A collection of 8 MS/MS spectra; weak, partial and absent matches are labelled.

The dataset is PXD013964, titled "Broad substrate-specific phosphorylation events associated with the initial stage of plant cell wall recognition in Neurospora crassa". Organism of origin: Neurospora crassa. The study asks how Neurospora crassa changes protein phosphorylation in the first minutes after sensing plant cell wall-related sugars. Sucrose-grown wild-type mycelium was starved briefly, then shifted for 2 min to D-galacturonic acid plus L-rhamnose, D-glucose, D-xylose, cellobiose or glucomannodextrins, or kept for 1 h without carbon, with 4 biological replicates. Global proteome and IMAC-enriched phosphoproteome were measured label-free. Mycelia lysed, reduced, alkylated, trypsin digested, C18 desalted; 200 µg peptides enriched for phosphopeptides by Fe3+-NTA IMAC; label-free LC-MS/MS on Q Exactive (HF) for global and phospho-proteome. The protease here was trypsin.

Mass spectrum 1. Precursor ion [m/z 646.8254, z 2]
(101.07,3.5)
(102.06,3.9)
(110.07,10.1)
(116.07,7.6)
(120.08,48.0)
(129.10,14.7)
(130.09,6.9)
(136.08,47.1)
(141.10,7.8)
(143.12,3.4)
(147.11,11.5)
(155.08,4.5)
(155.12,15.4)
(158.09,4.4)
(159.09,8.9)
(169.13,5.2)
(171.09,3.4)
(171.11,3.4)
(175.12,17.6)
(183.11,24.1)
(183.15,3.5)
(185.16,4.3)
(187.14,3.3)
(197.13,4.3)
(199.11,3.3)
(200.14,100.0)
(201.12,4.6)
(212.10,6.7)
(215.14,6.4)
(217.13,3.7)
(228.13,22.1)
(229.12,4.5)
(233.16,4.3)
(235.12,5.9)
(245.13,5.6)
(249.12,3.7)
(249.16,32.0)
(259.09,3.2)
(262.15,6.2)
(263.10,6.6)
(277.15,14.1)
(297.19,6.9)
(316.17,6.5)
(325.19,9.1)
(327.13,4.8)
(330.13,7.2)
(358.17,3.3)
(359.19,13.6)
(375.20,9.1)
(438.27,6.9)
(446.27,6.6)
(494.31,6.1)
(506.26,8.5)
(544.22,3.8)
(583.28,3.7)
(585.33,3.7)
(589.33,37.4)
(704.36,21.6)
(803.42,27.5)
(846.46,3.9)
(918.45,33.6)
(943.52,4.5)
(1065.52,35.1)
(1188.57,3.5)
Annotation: 120.08 (imm. F); 158.09 (y1-NH3); 175.12 (y1); 183.11 (int IS-H2O); 200.14 (a2); 201.12 (int IS); 228.13 (b2); 245.13 (y2-NH3); 259.09 (int DE[+14.0157]); 262.15 (y2); 263.10 (int FD); 330.13 (int DVD); 375.20 (b3); 446.27 (y4); 589.33 (y5); 704.36 (y6); 803.42 (y7); 918.45 (y8); 1065.52 (y9)
Peptide matches:
1. NLFDVDE[+14.0157]AISR (0.90)
Theoretical neutral mass: 1291.6408 Da; Precursor error: -3.5 ppm; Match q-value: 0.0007; Precursor neutral mass: 1291.636 Da; Order not fixed by the main ion series: N1-L2, A8-I9

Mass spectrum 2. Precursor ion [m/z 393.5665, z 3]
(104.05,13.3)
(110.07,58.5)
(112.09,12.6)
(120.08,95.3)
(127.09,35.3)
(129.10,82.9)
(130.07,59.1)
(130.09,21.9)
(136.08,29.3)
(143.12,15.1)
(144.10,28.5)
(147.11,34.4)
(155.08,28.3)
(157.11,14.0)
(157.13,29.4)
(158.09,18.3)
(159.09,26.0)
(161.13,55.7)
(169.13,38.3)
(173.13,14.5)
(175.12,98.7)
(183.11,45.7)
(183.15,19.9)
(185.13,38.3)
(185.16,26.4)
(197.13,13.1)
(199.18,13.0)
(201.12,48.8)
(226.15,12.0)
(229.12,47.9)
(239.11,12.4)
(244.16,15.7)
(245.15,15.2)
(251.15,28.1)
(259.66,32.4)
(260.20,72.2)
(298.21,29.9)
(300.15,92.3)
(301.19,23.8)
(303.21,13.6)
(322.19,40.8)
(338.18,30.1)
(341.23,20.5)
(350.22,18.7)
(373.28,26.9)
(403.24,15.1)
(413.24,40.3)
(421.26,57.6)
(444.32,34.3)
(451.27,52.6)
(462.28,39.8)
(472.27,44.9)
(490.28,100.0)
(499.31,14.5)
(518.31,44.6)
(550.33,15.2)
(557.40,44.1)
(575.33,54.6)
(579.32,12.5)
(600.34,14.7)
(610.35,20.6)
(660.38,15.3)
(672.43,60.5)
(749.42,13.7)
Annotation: 112.09 (imm. R-NH3); 120.08 (b2-NH3^2); 157.11 (y1-H2O); 158.09 (y1-NH3); 175.12 (y1); 259.66 (y4^2); 322.19 (y2); 403.24 (b3); 421.26 (y3); 462.28 (a4); 472.27 (b4-H2O); 490.28 (b4); 518.31 (y4); 575.33 (y5); 660.38 (b6)
Peptide matches:
1. RVFSIGPVFR picked at isotope +1 (0.99)
Theoretical neutral mass: 1176.6768 Da; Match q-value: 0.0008; Precursor neutral mass: 1177.678 Da (M+1 peak); Order not fixed by the main ion series: R1-F3

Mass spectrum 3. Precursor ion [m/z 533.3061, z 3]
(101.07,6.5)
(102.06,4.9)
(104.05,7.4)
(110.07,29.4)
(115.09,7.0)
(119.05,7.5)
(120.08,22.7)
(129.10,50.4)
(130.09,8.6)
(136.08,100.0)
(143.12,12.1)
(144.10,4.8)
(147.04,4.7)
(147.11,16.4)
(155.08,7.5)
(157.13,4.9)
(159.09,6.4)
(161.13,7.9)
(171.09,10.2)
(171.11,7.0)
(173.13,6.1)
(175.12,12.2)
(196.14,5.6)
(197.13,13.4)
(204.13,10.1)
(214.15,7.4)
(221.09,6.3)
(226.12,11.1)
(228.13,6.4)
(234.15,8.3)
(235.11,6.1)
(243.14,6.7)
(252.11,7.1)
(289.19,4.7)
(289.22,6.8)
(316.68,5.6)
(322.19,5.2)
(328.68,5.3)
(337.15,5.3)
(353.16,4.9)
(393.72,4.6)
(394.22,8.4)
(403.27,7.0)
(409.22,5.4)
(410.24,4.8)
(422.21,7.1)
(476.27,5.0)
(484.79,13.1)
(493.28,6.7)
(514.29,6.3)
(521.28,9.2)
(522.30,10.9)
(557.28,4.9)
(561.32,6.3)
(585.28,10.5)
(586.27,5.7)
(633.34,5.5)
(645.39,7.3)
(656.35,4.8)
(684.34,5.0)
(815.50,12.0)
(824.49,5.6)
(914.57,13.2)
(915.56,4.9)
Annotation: 102.06 (imm. E); 110.07 (imm. H); 129.10 (y1-H2O); 130.09 (y1-NH3); 136.08 (imm. Y); 147.11 (y1); 221.09 (b2); 289.22 (y2); 403.27 (y3); 422.21 (int GLNH); 514.29 (y4-H2O); 557.28 (a5); 585.28 (b5); 645.39 (y5); 656.35 (a6); 684.34 (b6); 815.50 (y7); 914.57 (y8)
Peptide matches:
1. YGLNHVVGLIENK[+14.0157]K (0.85)
Theoretical neutral mass: 1596.8988 Da; Precursor error: -1.4 ppm; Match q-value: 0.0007; Precursor neutral mass: 1596.896 Da; Order not fixed by the main ion series: Y1-G2, L3-H5, G8-L9, I10-E11

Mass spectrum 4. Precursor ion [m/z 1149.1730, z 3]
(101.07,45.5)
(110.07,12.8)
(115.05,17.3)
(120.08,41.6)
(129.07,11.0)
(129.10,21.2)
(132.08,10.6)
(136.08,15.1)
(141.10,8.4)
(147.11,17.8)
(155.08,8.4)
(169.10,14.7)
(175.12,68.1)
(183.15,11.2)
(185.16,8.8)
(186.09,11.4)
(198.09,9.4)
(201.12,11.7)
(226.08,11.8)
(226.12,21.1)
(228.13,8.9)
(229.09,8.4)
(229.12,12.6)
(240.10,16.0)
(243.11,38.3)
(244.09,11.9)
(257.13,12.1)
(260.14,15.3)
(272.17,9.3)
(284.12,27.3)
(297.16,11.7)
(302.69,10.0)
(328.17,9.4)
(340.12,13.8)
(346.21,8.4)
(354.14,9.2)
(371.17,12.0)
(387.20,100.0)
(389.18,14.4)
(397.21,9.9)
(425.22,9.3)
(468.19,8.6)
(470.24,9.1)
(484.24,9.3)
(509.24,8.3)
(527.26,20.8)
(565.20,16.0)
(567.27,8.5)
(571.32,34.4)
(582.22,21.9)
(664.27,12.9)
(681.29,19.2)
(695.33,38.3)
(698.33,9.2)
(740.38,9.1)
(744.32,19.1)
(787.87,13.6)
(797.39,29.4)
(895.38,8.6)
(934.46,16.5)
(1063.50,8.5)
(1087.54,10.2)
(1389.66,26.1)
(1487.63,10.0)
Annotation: 101.07 (imm. Q); 110.07 (imm. H); 115.05 (b2); 120.08 (imm. F); 129.07 (int GA); 141.10 (int AP-CO); 169.10 (int AP); 175.12 (y1); 186.09 (int GQ); 201.12 (int VE-CO); 226.08 (b3-NH3); 226.12 (int GAP); 228.13 (int NL); 229.09 (int NN); 229.12 (int VE); 243.11 (b3); 244.09 (int EN); 257.13 (int QQ); 297.16 (int GAPA); 328.17 (int NNV); 354.14 (b4-NH3); 371.17 (b4); 387.20 (y3); 468.19 (b5-NH3); 470.24 (y4-H3PO4); 527.26 (y5-H3PO4); 582.22 (b6-NH3); 681.29 (b7-NH3); 695.33 (y15-H3PO4^2); 698.33 (b7); 740.38 (y8-H3PO4); 744.32 (y15^2); 787.87 (y18-H3PO4^2); 797.39 (y9-H3PO4); 895.38 (y9); 934.46 (y10-H3PO4); 1063.50 (y11-H3PO4); 1389.66 (y15-H3PO4); 1487.63 (y15)
Peptide matches:
1. GGQQNNVENLLDIDFDGGAPASAEHGGGVGT[+79.9663]PDR picked at isotope +1 (0.90)
Theoretical neutral mass: 3443.5015 Da; Precursor neutral mass: 3444.497 Da (M+1 peak); Order not fixed by the main ion series: N5-V7, E8-A19, P20-H25, G26-T31, P32-D33

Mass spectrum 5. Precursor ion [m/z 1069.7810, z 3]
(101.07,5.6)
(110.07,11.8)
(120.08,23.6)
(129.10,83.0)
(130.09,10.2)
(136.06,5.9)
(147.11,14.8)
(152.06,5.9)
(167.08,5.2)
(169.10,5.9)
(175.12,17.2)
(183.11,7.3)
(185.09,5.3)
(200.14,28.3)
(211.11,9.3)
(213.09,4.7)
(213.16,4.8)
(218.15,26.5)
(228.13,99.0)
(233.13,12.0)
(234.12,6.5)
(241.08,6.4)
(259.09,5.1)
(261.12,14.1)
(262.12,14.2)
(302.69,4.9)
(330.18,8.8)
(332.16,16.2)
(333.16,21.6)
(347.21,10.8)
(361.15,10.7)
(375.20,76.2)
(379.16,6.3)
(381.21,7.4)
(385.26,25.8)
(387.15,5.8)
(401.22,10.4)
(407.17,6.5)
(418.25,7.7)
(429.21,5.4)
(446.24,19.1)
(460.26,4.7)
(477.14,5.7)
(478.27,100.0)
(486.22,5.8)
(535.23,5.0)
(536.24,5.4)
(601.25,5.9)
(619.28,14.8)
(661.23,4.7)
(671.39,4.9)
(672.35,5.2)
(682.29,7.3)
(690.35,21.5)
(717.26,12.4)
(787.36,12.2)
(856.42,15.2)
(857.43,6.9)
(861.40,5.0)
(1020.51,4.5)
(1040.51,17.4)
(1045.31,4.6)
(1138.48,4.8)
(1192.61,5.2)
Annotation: 110.07 (imm. H); 120.08 (imm. F); 129.10 (y1-H2O); 130.09 (y1-NH3); 147.11 (y1); 167.08 (int PS-H2O); 185.09 (int PS); 200.14 (a2); 211.11 (b2-NH3); 213.09 (int PD); 218.15 (y2); 228.13 (b2); 233.13 (int PY-CO); 234.12 (int NF-CO); 261.12 (int PY); 262.12 (int NF); 332.16 (int FPS); 333.16 (int NFA); 347.21 (a3); 375.20 (b3); 381.21 (y3); 407.17 (int PGHD); 418.25 (a4); 429.21 (b4-NH3); 446.24 (b4); 460.26 (y4-H2O); 478.27 (y4); 535.23 (int PGHDGA); 661.23 (int PSPS[+79.9663]PD); 671.39 (b6); 690.35 (y6); 856.42 (y8-H3PO4); 861.40 (y17-H3PO4^2); 1040.51 (y10-H3PO4); 1138.48 (y10)
Peptide matches:
1. INFAKPPS[+79.9663]ASNT[+79.9663]PGHDGAFPSPS[+79.9663]PDPYAK (0.40)
2. INFAKPPSAS[+79.9663]NT[+79.9663]PGHDGAFPSPS[+79.9663]PDPYAK (0.25)
3. INFAKPPS[+79.9663]AS[+79.9663]NTPGHDGAFPSPS[+79.9663]PDPYAK (0.05)
4. INFAKPPS[+79.9663]ASNT[+79.9663]PGHDGAFPS[+79.9663]PSPDPYAK (0.05)
Precursor neutral mass: 3206.321 Da

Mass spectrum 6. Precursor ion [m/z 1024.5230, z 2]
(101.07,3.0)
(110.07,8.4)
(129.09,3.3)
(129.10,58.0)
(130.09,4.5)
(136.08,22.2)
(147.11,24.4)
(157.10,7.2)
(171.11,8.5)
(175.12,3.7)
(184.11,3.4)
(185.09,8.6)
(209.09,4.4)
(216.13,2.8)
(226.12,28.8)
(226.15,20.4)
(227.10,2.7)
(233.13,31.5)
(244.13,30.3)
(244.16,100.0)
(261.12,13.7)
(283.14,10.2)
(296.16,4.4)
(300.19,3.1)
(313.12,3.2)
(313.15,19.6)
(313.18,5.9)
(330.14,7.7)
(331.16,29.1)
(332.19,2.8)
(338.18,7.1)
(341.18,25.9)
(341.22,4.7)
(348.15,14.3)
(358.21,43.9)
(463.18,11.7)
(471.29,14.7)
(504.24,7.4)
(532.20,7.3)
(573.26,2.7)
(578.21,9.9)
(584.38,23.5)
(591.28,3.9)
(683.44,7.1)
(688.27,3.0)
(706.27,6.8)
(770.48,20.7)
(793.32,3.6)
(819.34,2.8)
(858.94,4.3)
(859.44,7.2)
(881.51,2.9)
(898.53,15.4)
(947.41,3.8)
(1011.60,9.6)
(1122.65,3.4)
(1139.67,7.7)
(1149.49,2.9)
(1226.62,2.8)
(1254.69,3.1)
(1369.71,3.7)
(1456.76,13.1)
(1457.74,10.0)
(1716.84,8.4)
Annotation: 101.07 (imm. Q); 129.10 (y1-H2O); 130.09 (y1-NH3); 136.08 (imm. Y); 147.11 (y1); 157.10 (int SP-CO); 185.09 (int SP); 216.13 (a2); 226.12 (b2-H2O); 226.15 (y2-H2O); 227.10 (b2-NH3); 233.13 (int PY-CO); 244.13 (b2); 244.16 (y2); 261.12 (int PY); 300.19 (int SVL); 313.15 (b3-H2O); 313.18 (int KSP); 330.14 (int SPY-H2O); 331.16 (b3); 341.18 (y3-NH3); 341.22 (int LLN); 348.15 (int SPY); 358.21 (y3); 463.18 (int PYSD); 471.29 (y4); 573.26 (b5-H2O); 578.21 (int PYSDD); 584.38 (y5); 591.28 (b5); 683.44 (y6); 706.27 (int PYSDDQ); 770.48 (y7); 858.94 (y15^2); 859.44 (y15^2+i); 881.51 (y8-NH3); 898.53 (y8); 1011.60 (y9); 1122.65 (y10-NH3); 1139.67 (y10); 1149.49 (b10); 1254.69 (y11); 1369.71 (y12); 1456.76 (y13)
Peptide matches:
1. DKSPYSDDQLQSVLLNPK picked at isotope +1 (0.99)
Theoretical neutral mass: 2046.0269 Da; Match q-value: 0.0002; Precursor neutral mass: 2047.031 Da (M+1 peak); Order not fixed by the main ion series: D1-K2, P4-Y5

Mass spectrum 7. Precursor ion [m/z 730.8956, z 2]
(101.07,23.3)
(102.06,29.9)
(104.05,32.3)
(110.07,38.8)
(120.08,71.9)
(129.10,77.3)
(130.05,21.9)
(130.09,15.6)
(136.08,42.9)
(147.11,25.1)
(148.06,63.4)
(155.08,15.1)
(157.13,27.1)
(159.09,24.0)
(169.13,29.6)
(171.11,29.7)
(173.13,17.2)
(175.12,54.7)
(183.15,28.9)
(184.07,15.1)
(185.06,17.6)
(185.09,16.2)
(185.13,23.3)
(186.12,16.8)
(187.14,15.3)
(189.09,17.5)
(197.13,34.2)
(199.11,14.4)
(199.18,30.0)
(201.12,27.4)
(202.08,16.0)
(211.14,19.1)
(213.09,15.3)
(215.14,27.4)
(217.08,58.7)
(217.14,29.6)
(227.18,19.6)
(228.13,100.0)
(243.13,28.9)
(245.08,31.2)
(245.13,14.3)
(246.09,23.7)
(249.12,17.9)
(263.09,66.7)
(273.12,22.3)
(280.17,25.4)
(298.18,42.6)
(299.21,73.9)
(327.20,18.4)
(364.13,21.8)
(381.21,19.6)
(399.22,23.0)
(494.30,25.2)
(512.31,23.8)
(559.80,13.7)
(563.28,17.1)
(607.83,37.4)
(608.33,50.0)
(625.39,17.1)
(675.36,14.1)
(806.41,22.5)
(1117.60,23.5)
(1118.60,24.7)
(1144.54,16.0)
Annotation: 101.07 (imm. Q); 102.06 (imm. E); 104.05 (imm. M); 120.08 (imm. F); 175.12 (y1); 217.14 (a2); 245.13 (b2); 607.83 (y10^2); 608.33 (y10^2+i); 806.41 (y6); 1117.60 (y9); 1118.60 (y9+i)
Peptide matches:
1. MLPPTIQEVFQR picked at isotope +2 (0.60)
Precursor neutral mass: 1459.777 Da (M+2 peak)

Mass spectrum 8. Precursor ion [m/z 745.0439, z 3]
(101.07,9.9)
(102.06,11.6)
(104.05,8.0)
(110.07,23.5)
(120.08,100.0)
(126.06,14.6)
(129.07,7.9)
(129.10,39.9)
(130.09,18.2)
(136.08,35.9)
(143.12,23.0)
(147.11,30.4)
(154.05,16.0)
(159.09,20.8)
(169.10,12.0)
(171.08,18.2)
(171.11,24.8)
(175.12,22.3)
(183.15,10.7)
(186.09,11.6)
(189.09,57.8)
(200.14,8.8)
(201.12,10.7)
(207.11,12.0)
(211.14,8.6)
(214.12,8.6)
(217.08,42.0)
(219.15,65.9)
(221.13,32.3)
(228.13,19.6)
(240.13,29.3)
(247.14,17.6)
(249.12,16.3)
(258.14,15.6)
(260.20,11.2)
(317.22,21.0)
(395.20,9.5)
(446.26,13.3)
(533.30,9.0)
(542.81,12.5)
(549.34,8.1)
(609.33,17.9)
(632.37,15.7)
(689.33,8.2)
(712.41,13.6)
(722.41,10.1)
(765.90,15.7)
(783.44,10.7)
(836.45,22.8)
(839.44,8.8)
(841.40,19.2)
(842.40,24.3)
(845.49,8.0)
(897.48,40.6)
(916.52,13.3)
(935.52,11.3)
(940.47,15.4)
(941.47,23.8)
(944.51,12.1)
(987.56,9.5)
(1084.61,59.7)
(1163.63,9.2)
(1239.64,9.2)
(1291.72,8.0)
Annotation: 101.07 (imm. Q); 102.06 (imm. E); 110.07 (imm. H); 129.10 (y1-H2O); 130.09 (y1-NH3); 136.08 (imm. Y); 147.11 (y1); 189.09 (a2); 217.08 (b2); 260.20 (y2); 317.22 (y3); 446.26 (y4); 609.33 (y5); 689.33 (b12-H2O^2); 722.41 (y6); 836.45 (y7); 935.52 (y8); 1163.63 (y10); 1291.72 (y11)
Peptide matches:
1. SEEQSEHLKDLVNLYEGLK picked at isotope +2 (0.95)
Theoretical neutral mass: 2230.1117 Da; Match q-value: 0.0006; Precursor neutral mass: 2232.110 Da (M+2 peak); Order not fixed by the main ion series: S1-E2, E3-L8, D10-L11